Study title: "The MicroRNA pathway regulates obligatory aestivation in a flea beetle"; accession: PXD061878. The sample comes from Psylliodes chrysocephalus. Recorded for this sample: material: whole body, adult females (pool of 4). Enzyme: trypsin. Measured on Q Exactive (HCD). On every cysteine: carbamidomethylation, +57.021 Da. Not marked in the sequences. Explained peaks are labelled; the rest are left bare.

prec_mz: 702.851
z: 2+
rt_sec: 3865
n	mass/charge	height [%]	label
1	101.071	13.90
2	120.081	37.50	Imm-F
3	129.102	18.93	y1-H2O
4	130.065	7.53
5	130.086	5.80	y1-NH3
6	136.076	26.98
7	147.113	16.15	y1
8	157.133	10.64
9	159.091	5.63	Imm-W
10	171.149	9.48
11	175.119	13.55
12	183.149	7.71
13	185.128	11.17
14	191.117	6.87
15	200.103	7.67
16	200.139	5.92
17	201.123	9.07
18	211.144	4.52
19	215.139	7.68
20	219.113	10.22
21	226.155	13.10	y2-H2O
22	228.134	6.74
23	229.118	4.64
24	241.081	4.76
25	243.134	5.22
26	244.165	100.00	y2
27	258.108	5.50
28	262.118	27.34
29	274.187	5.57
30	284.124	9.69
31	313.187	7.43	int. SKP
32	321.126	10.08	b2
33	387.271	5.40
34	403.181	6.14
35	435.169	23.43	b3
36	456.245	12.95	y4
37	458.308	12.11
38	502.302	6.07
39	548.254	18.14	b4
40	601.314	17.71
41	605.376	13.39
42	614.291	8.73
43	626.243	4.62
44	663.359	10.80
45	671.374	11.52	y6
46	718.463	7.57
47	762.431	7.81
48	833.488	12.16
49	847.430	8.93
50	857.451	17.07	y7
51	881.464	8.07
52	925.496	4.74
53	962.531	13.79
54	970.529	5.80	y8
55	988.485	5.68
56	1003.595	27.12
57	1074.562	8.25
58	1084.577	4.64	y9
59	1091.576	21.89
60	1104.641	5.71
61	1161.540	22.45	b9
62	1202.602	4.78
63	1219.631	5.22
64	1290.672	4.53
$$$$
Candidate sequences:
  [Acetyl]-MFNLWSKPDPK [confident]
PTMs: acetylation on the N-terminus
Chemical formula: C66H97N15O17S
Monoisotopic mass: 1403.6908 Da
Bond coverage: 7 of 10
Taxon: Psylliodes chrysocephalus
Stretches of unproven order: M1-F2, S6-K7, P8-D9